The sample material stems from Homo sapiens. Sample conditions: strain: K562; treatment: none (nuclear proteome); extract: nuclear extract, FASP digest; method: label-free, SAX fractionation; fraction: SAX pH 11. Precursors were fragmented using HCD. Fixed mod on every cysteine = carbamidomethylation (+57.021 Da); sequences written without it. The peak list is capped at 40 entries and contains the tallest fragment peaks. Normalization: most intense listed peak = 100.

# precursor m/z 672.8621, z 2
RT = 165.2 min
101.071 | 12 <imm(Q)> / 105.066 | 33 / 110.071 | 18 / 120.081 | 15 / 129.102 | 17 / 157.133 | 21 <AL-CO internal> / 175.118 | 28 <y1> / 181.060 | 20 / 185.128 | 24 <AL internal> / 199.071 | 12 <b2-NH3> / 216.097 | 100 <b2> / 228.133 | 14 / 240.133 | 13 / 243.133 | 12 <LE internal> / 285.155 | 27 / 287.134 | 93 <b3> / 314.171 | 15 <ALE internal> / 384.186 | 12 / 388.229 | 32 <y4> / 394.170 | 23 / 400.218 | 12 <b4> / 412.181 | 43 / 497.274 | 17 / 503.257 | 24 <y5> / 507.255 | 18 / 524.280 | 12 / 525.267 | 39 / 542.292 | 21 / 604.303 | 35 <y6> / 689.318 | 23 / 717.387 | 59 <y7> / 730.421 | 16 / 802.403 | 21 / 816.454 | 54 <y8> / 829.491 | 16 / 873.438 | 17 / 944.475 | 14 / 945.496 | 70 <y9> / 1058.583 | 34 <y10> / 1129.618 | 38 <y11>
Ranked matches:
#1 SQALEVLTDAAAR 0.99
PTMs: none | Monoisotopic mass: 1343.7045 Da | Explained intensity: 60% | Taxon: Homo sapiens